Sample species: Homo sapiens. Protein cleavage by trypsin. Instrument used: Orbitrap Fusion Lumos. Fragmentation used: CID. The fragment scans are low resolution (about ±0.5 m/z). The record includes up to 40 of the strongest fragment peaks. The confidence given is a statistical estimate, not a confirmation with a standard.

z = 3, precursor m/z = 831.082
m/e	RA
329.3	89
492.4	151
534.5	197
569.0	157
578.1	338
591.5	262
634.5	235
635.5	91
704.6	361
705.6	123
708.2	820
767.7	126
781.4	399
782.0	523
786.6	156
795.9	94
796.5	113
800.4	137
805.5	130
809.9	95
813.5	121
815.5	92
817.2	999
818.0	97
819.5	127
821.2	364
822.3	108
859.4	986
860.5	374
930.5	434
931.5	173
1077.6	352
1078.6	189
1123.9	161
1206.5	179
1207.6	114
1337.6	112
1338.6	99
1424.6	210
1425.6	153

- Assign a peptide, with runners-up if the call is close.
  (tmt)-VYVIEPHSMEFAPC(cam)QVEAR, probability 99%

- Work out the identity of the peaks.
  859.4 is y7, 930.5 is y8 +A, 1077.6 is y9 +F, 1206.5 is y10 +E, 1337.6 is y11 +M, 1424.6 is y12 +S, 329.3 is b1 +(tmt)-V, 492.4 is b2 +Y, 591.5 is b3 +V, 704.6 is b4 +I, 534.5 is b7(2+) +EPH, 578.1 is b8(2+) +S, 708.2 is b10(2+) +ME, 817.2 is b12(2+) +FA, 1123.9 is b17(2+), 815.5 is b5-18, 805.5 is a5, 634.5 is b9-18(2+) or y16(3+), 781.4 is y13(2+) or b11(2+), 705.6 is b4 isotope, 860.5 is y7 isotope, 931.5 is y8 isotope, 1078.6 is y9 isotope, 1207.6 is y10 isotope, 1338.6 is y11 isotope, 1425.6 is y12 isotope

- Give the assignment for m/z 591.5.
  m/z: 591.5 | Ion: b3 | Description: the first 3 residues (VYV), charge 1+

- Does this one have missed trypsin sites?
  Zero.